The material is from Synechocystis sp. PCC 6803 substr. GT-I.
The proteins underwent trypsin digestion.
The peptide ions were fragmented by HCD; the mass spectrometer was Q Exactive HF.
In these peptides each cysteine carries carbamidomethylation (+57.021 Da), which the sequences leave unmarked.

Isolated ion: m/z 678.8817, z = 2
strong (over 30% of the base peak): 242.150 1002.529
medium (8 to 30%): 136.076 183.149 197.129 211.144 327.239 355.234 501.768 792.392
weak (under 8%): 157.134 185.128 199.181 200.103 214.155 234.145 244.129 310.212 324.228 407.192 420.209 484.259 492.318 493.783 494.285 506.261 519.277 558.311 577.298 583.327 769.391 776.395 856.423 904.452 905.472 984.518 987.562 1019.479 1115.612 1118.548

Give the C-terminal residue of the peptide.
The residue is lysine (K).

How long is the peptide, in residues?
Its length is 13 residues.

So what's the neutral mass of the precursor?
Result 1355.749 Da; calc: (m/z − 1.00728) × 2.

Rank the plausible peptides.
AGLIPILCVGESK - 0.99

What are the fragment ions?
242.150 b(3)
1002.529 y(9)
501.768 y(9)²⁺
327.239 a(4)
792.392 y(7)
183.149 internal IP-CO
211.144 internal IP
355.234 b(4)
420.209 y(4)
905.472 y(8)
519.277 y(5)
583.327 internal PILCV
234.145 y(2)
484.259 internal PILC
214.155 a(3)
324.228 internal LIP
984.518 y(9)-H2O
558.311 y(10)²⁺
1115.612 y(10)